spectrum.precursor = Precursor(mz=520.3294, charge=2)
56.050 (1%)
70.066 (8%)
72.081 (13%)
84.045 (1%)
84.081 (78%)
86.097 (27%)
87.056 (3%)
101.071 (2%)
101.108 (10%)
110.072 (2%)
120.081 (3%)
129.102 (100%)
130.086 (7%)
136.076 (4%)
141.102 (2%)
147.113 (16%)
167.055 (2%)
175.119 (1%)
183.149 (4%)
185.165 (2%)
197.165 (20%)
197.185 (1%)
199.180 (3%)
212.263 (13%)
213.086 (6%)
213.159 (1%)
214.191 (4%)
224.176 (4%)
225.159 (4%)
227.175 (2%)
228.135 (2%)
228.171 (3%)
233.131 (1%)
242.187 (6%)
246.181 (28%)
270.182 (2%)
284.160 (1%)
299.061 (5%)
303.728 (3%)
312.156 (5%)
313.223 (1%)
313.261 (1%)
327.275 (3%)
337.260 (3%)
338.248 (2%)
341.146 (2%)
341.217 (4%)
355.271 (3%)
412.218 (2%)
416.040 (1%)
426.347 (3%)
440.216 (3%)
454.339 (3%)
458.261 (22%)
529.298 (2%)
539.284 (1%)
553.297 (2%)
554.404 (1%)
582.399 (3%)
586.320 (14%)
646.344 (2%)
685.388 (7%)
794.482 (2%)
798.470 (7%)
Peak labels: y1-H2O (129.102) | K-NH3 immonium (84.081) | y2 (246.181) | L/I immonium (86.097) | y4 (458.261) | y1 (147.113) | y6 (586.320) | V immonium (72.081) | a1 (101.108) | P immonium (70.066) | y7 (685.388) | y8 (798.470) | y1-NH3 (130.086) | b2 (242.187) | int. PDV (312.156) | b2-NH3 (225.159) | b2-H2O (224.176) | int. LVGA (341.217) | a2 (214.191) | b3 (355.271) | a4 (426.347) | b3-H2O (337.260) | b4 (454.339) | b6 (582.399) | a3 (327.275) | y2-H2O (228.171) | int. LVG (270.182) | b3-NH3 (338.248) | int. GAPD (341.146) | b8 (794.482) | y5 (529.298) | int. VGA (228.135) | a6 (554.404)
Proposed peptide: KILVGAPDVK [high, 99%]
Formula: C48H86N12O13
Error: +0.5 ppm
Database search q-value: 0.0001
From protein: ATP-dependent zinc metalloprotease FtsH (ftsH, A0ABN9YVI6)
Organism: Fructobacillus tropaeoli
Measured neutral mass: 1038.644 Da
Residues the ladder does not order: K1-I2, P7-D8

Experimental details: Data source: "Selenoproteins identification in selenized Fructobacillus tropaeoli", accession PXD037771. Species of origin: Fructobacillus tropaeoli. Conditions of this sample: strain: CRL 2034; material: cell-free extract; medium: MRSf; time: 24 h growth; extract: size-exclusion chromatography selenium peak fraction, trypsin digest. The enzyme used for digestion was trypsin. Instrument and fragmentation method: Q Exactive HF, HCD.